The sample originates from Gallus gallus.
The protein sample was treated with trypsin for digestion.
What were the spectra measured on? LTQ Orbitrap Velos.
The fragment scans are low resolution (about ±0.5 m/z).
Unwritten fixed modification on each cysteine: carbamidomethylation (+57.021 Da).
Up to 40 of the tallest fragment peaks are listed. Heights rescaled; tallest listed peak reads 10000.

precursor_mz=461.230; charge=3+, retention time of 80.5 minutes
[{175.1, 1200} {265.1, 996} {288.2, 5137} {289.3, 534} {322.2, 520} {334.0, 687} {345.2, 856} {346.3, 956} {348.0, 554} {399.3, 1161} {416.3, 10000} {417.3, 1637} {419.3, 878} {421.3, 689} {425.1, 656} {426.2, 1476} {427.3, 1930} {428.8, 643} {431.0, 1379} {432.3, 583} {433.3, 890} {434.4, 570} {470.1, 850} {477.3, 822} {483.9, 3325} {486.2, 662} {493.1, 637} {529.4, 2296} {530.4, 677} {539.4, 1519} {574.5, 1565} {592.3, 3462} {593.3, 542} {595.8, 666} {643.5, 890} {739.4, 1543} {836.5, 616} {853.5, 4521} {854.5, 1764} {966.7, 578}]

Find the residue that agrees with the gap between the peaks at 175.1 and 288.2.
They sit 113.1 apart, and that matches leucine or isoleucine (L/I) (residue mass 113.1).

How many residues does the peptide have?
Length: 11 residues.

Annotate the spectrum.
{"y1": 175.1, "y2": 288.2, "y3": 416.3, "y4": 529.4, "y4++": 265.1, "y5": 643.5, "y5++": 322.2, "b3": 348.0, "b4": 477.3, "b5": 592.3, "b6": 739.4, "b7": 853.5, "b7++": 427.3, "b8": 966.7, "b8++": 483.9, "y3-NH3": 399.3, "y3 isotope": 417.3, "y4 isotope": 530.4, "b5 isotope": 593.3, "b7 isotope": 854.5}

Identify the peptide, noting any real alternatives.
1) SPYEDFNIQIR [0.99]

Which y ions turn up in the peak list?
y1, y2, y3, y4 and y5.

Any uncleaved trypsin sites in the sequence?
No site was missed.

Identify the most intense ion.
The signal at m/z 416.3 corresponds to y3, namely the last 3 residues (QIR), charge 1+.

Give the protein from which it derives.
VWFD domain-containing protein (MUC5ACL, A0A8V0ZTK4), residues 62 to 72.